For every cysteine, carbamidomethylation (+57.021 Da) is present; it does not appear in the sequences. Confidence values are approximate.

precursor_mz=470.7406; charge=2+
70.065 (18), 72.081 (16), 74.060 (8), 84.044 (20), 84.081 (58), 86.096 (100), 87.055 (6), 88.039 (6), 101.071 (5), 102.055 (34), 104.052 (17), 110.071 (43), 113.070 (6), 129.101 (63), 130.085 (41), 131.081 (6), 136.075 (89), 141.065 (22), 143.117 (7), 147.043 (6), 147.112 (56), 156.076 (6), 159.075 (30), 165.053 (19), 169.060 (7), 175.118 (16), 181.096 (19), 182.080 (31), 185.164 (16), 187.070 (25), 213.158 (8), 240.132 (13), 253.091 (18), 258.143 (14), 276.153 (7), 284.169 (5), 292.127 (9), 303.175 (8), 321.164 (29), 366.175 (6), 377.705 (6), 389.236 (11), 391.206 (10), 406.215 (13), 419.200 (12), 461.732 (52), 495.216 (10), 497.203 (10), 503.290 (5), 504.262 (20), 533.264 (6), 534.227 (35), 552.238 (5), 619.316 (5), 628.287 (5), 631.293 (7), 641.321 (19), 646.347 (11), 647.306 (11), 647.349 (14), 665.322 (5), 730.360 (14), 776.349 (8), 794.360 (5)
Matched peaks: imm. E-H2O at 84.044 | imm. K-NH3 at 84.081 | imm. L/I at 86.096 | imm. D at 88.039 | a1 at 102.055 | imm. H at 110.071 | y1-H2O at 129.101 | y1-NH3 at 130.085 | y1 at 147.112 | a2 at 159.075 | b2-H2O at 169.060 | b2 at 187.070 | int. HD at 253.091 | y2-H2O at 258.143 | y2 at 276.153 | y5^2 at 321.164 | int. IHD at 366.175 | y6^2 at 377.705 | y3 at 389.236 | y7^2 at 406.215 | b4-H2O at 419.200 | p-H2O^2 at 461.732 | int. HDLE at 495.216 | y4 at 504.262 | b5-H2O at 534.227 | b5 at 552.238 | y5 at 641.321 | b6-H2O at 647.306 | b6 at 665.322 | b7-H2O at 776.349 | b7 at 794.360
Best hit: EGIHDLEK (prob. 0.95)
Modifications: none
Molecular formula: C40H65N11O15
Precursor mass error: +0.5 ppm
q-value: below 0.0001

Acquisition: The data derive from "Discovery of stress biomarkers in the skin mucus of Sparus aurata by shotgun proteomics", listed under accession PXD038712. Biological source: Sparus aurata. Gilthead seabream were exposed to mild and more intense levels of different stressors (overcrowding, repeated net-handling, hypoxia) in triplicate tanks, with four fish per tank sampled. Skin mucus proteomes were profiled by shotgun proteomics to find minimally invasive stress biomarkers and stress-related pathway changes. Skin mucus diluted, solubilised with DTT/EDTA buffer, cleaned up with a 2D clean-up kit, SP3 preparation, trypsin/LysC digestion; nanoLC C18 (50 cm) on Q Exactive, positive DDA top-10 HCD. The sample was digested using trypsin. The instrument used was Q Exactive.